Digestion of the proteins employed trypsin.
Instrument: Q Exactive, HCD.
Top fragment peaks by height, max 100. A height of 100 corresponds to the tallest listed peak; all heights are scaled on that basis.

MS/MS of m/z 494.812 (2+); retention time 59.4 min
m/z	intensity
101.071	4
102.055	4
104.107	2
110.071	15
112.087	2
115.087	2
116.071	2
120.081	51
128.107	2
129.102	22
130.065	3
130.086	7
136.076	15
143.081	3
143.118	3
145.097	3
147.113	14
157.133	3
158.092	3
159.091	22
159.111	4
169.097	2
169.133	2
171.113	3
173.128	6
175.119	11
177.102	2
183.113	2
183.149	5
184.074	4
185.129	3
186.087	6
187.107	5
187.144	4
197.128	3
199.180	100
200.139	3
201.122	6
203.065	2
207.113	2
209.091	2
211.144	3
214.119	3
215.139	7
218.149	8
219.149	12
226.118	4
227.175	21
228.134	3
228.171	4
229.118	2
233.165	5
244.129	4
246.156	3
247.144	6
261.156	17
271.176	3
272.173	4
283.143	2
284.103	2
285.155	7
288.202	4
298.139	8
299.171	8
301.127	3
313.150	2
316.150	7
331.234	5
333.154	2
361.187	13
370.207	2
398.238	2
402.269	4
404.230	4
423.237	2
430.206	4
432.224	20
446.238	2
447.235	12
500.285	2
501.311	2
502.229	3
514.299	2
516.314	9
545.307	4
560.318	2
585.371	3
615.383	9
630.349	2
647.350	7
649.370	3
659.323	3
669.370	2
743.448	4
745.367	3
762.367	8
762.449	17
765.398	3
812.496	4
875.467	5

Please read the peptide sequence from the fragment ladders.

The neutral mass calculated from the precursor m/z 494.812 and charge 2+ is 987.609 Da.

y ions read from the C-terminal end; the starting point is water plus a proton (19.018):
y1 147.113: +128.095 = K
y2 218.149: +71.036 = A
y3 331.234: +113.085 = L/I
y4 402.269: +71.035 = A
y5 516.314: +114.045 = N
y6 615.383: +99.069 = V
y7 762.449: +147.066 = F
Intact peptide (MH+) less the final y ion: 226.17 = possibly L/I + L/I

Putting the steps together: (226.17 Da)FVNALAK. This is not a full sequence. L is written for L/I.

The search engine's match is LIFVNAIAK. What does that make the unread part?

- LI: calculated 226.168, observed 226.17
Calculated mass 987.612 Da; observed 987.609 Da.

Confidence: very strong, 99%
Peak assignments: y1 147.113, y2 218.149, y3 331.234, y4 402.269, y5 516.314, y6 615.383, y7 762.449, b2 227.175, y1-H2O 129.102, y1-NH3 130.086, y2-H2O 200.139, y2-NH3 201.122, a2 199.180, int. VNA 285.155, int. NAI 299.171, int. FVN 361.187, int. NAIA 370.207, int. VNAI 398.238, int. FVNA 432.224, immonium F 120.081